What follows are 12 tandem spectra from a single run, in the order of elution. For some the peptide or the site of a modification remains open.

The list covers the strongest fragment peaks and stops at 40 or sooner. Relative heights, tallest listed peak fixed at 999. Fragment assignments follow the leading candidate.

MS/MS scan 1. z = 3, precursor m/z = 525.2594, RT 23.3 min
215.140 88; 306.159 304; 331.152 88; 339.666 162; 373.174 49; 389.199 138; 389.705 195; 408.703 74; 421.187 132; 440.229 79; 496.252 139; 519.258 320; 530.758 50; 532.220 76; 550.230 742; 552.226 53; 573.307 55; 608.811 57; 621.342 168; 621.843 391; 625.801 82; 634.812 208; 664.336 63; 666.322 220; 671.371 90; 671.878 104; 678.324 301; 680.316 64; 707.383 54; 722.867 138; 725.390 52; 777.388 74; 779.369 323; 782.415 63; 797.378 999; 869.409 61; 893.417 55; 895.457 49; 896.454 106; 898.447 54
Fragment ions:
y2+ +MR: 306.16
y3+ +D: 421.19
y4+ +E: 550.23
y5+ +K: 678.32
y5++: 339.67
y6+ +V: 777.39
y6++: 389.20
y9++ +PAD: 530.76
y10++ +R: 608.81
y11++ +D: 666.32
b7+: 797.38
b8+ +V: 896.45
b11++ +KED: 634.81
y4-H2O+: 532.22
y5-NH3++: 331.15
b4-H2O+: 496.25
b6-H2O+: 664.34
b7-H2O+: 779.37
b11-H2O++: 625.80
a2+: 215.14
p-H2O+++: 519.26
internal-KED: 373.17
Suggested sequence: E[Methyl]VDRPADVKEDMR, 45%; else EVD[Methyl]RPADVKEDMR, 30%
These differ only in where the modification sits.

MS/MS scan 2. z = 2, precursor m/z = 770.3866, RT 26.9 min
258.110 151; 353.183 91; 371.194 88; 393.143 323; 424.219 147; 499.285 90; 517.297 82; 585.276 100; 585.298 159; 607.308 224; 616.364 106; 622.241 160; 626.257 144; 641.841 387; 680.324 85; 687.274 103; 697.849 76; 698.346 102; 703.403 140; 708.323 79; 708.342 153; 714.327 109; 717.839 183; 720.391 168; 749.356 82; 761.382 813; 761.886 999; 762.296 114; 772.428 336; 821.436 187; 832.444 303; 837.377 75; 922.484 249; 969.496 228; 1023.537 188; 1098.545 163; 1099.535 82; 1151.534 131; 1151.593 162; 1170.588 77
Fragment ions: -
Suggested sequence: unidentified

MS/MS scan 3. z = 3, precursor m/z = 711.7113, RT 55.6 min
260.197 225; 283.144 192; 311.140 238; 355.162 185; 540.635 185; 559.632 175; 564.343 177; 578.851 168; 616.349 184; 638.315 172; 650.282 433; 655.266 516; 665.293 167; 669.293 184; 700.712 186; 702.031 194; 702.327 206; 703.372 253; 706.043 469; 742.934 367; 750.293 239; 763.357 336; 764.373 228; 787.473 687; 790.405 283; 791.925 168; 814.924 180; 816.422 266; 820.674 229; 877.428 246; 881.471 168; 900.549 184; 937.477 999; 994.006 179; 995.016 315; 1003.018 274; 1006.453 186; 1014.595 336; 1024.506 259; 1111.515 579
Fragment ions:
y2+ +IK: 260.20
y6+: 787.47
y7+ +I: 900.55
y8+ +N: 1014.60
y9++ +L: 564.34
y14++: 881.47
y16++ +QD: 1003.02
b5+: 650.28
b6+ +I: 763.36
b8+ +NE: 1006.45
b15++: 937.48
b16++ +I: 994.01
b3-NH3+: 355.16
p-NH3+++: 706.04
Suggested sequence: KQDYDINELNIK[Carbamidomethyl]INDIK, 70%

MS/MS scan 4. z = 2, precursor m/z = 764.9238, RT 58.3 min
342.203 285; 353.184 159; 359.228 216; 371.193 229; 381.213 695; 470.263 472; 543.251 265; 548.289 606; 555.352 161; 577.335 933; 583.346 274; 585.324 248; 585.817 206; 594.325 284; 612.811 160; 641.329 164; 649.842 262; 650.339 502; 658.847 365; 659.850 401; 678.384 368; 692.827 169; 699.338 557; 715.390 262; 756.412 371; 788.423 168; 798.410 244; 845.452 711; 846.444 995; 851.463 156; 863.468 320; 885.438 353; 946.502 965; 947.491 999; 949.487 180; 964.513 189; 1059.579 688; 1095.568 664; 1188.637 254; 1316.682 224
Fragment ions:
y3+ +FSK: 381.21
y5+ +PV: 577.34
y6+ +T: 678.38
y8+ +GQ: 863.47
y9+ +T[Dehydrated]: 946.50
y10+ +L: 1059.58
y11++ +Q: 594.33
y12+ +E: 1316.68
y12++: 658.85
y13++ +L: 715.39
b3+ +VLE: 342.20
b4+ +Q: 470.26
b5+ +L: 583.35
b8+ +T[Dehydrated]GQ: 851.46
y7-H2O+: 788.42
y8-H2O+: 845.45
y8-NH3+: 846.44
y11-H2O++: 585.32
y11-NH3++: 585.82
y12-H2O++: 649.84
y12-NH3++: 650.34
a5+: 555.35
p-NH3++: 756.41
internal-LEQ-H2O: 353.18
internal-LEQ: 371.19
Suggested sequence: VLEQLT[Dehydrated]GQTPVFSK, 65%

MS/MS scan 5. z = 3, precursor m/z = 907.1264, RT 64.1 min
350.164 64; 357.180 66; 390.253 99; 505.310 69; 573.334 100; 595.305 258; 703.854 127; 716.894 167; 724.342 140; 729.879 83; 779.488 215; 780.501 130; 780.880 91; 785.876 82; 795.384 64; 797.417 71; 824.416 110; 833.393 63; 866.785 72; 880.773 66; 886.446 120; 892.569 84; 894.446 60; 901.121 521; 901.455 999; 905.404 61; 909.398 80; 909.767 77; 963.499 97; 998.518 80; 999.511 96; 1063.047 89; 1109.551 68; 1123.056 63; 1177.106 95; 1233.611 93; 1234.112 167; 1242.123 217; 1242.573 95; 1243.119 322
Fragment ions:
y7+: 779.49
y7++: 390.25
y8+ +I: 892.57
y18++: 998.52
y19++ +E: 1063.05
y22++ +MNL: 1242.12
b5+: 595.31
b6+ +E: 724.34
b7+ +A: 795.38
b8+ +V: 894.45
b10+ +NT: 1109.55
y14-NH3++: 797.42
y22-NH3++: 1233.61
b3-H2O+: 350.16
b16-H2O++: 905.40
p-H2O+++: 901.12
p-NH3+++: 901.46
internal-NLE: 357.18
y22-NH3++ 13C: 1234.11
Suggested sequence: HVMNLEAVNTYEGTH[Oxidation]DIHALILGR, 35%

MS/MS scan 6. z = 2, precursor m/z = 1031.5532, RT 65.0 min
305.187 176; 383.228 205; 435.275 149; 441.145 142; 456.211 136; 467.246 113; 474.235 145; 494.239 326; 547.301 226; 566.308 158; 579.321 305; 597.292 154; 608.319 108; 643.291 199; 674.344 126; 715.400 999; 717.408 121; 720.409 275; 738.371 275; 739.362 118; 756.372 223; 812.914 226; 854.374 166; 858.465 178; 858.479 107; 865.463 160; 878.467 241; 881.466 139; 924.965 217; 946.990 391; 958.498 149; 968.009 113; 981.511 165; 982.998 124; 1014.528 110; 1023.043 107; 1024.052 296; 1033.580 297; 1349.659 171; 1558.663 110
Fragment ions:
y3+ +TGK: 305.19
y5+ +EI: 547.30
y7+ +PA: 715.40
y8+ +Y: 878.47
b5+: 494.24
b7+ +IL: 720.41
b12++: 674.34
b18++: 958.50
p-NH3++: 1023.04
internal-AILH: 435.28
Suggested sequence: AVHDAILHDLVYPAEITGK, 40%

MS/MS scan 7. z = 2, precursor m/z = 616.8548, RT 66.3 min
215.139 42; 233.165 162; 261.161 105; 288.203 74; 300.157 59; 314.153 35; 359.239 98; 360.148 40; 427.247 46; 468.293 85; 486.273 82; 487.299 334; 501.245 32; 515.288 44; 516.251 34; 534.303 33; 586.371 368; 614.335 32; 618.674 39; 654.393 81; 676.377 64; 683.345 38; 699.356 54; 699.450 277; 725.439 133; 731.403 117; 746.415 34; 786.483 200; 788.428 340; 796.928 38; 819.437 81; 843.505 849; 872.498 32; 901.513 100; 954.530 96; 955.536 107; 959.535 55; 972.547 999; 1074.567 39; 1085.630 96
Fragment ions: -
Suggested sequence: none found

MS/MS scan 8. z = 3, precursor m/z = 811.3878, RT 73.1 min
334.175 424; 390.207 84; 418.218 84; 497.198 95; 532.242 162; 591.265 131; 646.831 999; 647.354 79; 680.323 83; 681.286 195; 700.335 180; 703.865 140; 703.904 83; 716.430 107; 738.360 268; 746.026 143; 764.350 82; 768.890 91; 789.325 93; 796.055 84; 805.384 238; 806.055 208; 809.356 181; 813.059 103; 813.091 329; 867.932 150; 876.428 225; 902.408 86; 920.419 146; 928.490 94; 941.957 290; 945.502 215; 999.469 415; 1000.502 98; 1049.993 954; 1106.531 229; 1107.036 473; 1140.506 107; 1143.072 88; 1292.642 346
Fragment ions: -
Suggested sequence: unassigned

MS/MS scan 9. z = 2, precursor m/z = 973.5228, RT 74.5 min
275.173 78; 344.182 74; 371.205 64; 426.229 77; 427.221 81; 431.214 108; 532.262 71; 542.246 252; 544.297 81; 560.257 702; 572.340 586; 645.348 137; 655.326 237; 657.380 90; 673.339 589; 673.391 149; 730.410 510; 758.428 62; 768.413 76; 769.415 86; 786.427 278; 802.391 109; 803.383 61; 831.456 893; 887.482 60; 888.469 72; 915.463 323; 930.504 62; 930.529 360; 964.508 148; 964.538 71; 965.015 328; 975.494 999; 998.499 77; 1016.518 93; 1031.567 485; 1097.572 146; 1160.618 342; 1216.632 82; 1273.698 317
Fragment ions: -
Suggested sequence: none found

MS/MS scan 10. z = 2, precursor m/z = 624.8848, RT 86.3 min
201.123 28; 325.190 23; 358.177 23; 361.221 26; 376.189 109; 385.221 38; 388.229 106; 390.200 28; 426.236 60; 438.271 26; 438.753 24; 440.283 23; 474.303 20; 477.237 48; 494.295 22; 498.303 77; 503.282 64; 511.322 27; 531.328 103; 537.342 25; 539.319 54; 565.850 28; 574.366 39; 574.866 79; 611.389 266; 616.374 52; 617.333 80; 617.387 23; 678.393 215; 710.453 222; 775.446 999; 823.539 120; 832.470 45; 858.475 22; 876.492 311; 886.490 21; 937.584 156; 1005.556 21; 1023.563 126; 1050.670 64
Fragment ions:
y3+ +LD[Dehydrated]R: 385.22
y4+ +I: 498.30
y5+ +L: 611.39
y6+ +V: 710.45
y7+ +L: 823.54
y8+ +N: 937.58
y9+ +L: 1050.67
y10++ +P: 574.37
b4+: 426.24
b5+ +L: 539.32
y10-NH3++: 565.85
a5+: 511.32
p-NH3++: 616.37
internal-PLN: 325.19
internal-PLNL: 438.27
internal-PLNLV: 537.34
Suggested sequence: TPLNLVLILD[Dehydrated]R, 45%; else TPLNIVLILD[Dehydrated]R, 45%
The I/L forms fit the peaks equally well.

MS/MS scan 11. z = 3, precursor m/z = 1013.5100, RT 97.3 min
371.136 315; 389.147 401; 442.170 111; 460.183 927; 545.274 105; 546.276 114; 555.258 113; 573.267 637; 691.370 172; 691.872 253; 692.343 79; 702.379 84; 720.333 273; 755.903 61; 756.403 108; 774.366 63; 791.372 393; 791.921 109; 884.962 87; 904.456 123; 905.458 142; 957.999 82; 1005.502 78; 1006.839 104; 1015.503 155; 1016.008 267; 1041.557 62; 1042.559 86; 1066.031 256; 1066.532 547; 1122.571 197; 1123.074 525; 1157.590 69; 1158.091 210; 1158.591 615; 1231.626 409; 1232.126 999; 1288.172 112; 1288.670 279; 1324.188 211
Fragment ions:
y6+: 702.38
y9+ +PEI: 1041.56
y12++ +PDK: 691.37
y13++ +Q[Deamidated]: 755.90
y16++ +FWA: 958.00
y17++ +D: 1015.50
y18++ +T: 1066.03
y19++ +L: 1122.57
y20++ +A: 1158.09
b3+ +DSW: 389.15
b4+ +A: 460.18
b3-H2O+: 371.14
b4-H2O+: 442.17
p-H2O+++: 1006.84
y12++ 13C: 691.87
y13++ 13C: 756.40
y17++ 13C: 1016.01
y9+ 13C: 1042.56
y18++ 13C: 1066.53
y19++ 13C: 1123.07
y20++ 13C: 1158.59
Suggested sequence: DSWAVYALTDFWAQ[Deamidated]PDKPEIEIQQGK with an M+2 precursor, 55%; else DSWAVYALTDFWAQPDKPEIEIQQGK with an M+3 precursor, 30%
Either deamidation, or the instrument picked a heavier isotope.

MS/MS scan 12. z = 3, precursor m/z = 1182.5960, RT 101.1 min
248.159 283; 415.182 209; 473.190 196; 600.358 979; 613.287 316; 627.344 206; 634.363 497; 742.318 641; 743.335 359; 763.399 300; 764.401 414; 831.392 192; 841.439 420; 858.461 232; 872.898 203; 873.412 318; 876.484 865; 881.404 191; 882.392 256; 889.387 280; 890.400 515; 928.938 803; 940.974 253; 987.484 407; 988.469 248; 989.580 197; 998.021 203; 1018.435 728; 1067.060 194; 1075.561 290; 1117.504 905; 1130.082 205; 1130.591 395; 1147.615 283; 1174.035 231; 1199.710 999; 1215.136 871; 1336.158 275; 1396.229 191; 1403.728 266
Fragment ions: -
Suggested sequence: unknown

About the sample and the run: The sample under study is from Adineta vaga. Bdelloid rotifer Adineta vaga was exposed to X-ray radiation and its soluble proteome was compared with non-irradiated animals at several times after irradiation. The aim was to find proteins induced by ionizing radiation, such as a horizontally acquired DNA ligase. Recorded for this sample: material: whole animal soluble protein extract. The protease here was trypsin. Source instrument: timsTOF Pro.